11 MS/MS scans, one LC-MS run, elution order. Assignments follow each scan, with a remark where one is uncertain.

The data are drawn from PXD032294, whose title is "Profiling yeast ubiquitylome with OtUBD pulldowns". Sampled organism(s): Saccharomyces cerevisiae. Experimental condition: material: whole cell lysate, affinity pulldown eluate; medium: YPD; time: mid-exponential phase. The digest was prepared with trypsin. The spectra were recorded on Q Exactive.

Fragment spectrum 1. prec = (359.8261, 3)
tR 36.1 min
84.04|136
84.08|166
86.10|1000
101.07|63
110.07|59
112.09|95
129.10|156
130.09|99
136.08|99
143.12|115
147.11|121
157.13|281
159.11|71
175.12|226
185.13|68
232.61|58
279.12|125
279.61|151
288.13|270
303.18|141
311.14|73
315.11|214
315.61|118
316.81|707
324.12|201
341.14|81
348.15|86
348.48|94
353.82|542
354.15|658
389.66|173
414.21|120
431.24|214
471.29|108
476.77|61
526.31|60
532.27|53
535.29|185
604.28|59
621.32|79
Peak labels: 84.04 is Imm-E-H2O, 84.08 is Imm-K-NH3, 110.07 is Imm-H, 129.10 is y1-H2O, 130.09 is y1-NH3, 136.08 is Imm-Y, 147.11 is y1, 353.82 is parent-H2O^3, 354.15 is parent-NH3^3
Ranked matches:
#1 ADNSEHYNK (outside chance, 30%)
#2 none of these (favoured, 70%)

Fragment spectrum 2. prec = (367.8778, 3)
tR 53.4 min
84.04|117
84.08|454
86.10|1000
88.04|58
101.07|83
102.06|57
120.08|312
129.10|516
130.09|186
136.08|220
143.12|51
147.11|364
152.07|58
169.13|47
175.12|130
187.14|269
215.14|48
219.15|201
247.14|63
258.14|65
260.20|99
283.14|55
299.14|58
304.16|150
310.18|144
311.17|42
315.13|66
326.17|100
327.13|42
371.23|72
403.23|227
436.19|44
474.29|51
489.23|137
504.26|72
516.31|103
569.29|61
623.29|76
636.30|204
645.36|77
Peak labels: 84.04 is Imm-E-H2O, 84.08 is Imm-K-NH3, 86.10 is Imm-L/I, 88.04 is Imm-D, 102.06 is Imm-E, 129.10 is y1-H2O, 130.09 is y1-NH3, 147.11 is y1, 260.20 is y2, 371.23 is b3, 504.26 is y4
Ranked matches:
#1 IKENLDELK (favoured, 70%)
#2 none of these (outside chance, 30%)

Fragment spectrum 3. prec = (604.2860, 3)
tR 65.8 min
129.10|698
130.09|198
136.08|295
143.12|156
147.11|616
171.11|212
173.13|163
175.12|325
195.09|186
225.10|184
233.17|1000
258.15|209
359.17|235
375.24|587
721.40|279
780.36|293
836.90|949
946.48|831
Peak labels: nothing assigned
Ranked matches: none found

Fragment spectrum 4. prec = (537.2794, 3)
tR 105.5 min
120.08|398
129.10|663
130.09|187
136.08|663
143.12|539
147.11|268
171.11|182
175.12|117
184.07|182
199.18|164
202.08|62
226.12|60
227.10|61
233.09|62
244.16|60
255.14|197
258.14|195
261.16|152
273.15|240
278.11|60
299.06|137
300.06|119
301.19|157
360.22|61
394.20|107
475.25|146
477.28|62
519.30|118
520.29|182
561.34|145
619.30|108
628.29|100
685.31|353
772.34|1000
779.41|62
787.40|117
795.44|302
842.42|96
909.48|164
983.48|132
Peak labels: nothing assigned
Ranked matches: no peptide assigned

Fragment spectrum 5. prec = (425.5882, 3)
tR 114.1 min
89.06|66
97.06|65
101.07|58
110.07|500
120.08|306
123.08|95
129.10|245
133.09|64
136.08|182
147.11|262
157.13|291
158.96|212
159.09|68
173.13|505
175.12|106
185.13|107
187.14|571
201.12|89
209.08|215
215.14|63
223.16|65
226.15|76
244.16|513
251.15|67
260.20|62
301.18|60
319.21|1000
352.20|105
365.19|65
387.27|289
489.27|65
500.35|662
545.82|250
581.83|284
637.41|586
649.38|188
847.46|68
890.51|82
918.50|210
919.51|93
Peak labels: 129.10 is y1-H2O, 147.11 is y1, 173.13 is a2, 187.14 is y3^2, 201.12 is b2, 244.16 is y4^2, 260.20 is y2
Ranked matches:
#1 LSTMNKINLIK (uncertain, 60%)
#2 none of these (uncertain, 40%)

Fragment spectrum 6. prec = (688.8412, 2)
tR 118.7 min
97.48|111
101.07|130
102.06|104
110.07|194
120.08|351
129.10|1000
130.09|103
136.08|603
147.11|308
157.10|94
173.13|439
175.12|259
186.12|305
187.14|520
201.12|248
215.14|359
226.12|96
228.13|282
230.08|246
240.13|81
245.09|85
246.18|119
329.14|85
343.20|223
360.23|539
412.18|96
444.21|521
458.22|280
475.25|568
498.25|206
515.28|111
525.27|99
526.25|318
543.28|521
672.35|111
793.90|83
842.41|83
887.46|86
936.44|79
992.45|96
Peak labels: nothing assigned
Ranked matches: not identified

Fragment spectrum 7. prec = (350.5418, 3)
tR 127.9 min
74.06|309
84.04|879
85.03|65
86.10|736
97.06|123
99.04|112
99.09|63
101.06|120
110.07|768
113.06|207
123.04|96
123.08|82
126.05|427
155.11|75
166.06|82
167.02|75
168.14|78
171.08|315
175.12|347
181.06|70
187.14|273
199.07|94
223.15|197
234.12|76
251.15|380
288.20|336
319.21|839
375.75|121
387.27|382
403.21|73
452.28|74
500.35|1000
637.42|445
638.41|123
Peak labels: nothing assigned
Ranked matches: no confident match

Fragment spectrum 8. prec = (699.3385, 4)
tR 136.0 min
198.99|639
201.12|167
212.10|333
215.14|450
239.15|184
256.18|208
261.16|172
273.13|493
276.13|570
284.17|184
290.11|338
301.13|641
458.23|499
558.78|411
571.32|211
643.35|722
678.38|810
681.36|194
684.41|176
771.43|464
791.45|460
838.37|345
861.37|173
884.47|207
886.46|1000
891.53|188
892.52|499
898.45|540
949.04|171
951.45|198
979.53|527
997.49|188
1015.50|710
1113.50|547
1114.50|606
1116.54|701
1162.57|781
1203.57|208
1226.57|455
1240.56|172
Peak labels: nothing assigned
Ranked matches: unknown

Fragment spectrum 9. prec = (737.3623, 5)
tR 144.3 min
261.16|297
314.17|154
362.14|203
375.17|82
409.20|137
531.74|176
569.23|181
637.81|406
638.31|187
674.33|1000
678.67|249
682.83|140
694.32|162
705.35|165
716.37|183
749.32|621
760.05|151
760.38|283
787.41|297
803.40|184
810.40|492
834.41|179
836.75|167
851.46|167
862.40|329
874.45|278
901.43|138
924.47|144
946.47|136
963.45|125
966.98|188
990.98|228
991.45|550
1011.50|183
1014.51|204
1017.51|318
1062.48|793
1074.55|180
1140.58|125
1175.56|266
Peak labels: 261.16 is y2, 314.17 is int. LEA, 362.14 is int. TEM, 375.17 is b6^2, 531.74 is b9^2, 674.33 is y6, 678.67 is y21^3, 682.83 is y14^2, 694.32 is b12-H2O^2, 716.37 is y22^3, 749.32 is b6, 760.05 is y23^3, 760.38 is y23^3+i, 787.41 is y7, 810.40 is y17^2, 834.41 is a7, 836.75 is y25^3, 862.40 is b7, 874.45 is y18^2, 924.47 is y8, 963.45 is a8, 966.98 is y20^2, 991.45 is b8, 1011.50 is y9, 1017.51 is y21^2, 1062.48 is b9, 1175.56 is b10
Ranked matches:
#1 GDREYQLEALTEMLTGQKPTGPGGAASHLPNAMNK (secure, 99%)
Chemical formula: C156H252N46O53S2; Precursor error: -3.5 ppm; Protein's organism: Saccharomyces cerevisiae; Order not shown by the fragments: G1-Q6, T11-E12, G16-Q17, P19-G21, P22-A26, P30-M33, N34-K35

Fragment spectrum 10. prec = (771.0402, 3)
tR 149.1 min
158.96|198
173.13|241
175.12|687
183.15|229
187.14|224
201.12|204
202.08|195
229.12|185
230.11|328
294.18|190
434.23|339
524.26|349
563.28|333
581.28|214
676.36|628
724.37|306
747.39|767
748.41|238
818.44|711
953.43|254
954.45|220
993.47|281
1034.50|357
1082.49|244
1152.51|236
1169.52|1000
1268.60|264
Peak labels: 173.13 is int. SL-CO, 175.12 is y1, 201.12 is int. SL, 524.26 is y3, 563.28 is b11-NH3^2, 724.37 is y5, 953.43 is y7, 1082.49 is y8, 1152.51 is y9-NH3, 1169.52 is y9, 1268.60 is y10
Ranked matches:
#1 DKGTTGPWSLVSENDSIWYR (probable, 90%)
Chemical formula: C103H151N27O34; Precursor error: +3.1 ppm; Protein's organism: Saccharomyces cerevisiae; Order not shown by the fragments: D1-L10, N14-D15, S16-I17, W18-Y19

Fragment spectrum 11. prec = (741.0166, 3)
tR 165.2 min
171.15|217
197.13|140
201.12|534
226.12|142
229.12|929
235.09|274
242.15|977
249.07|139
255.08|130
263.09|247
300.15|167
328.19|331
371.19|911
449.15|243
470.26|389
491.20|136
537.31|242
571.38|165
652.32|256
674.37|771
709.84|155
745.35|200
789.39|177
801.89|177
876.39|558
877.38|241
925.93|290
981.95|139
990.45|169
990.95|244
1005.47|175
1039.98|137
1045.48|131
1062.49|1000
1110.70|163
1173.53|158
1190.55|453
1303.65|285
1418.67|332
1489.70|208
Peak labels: nothing assigned
Ranked matches: not identified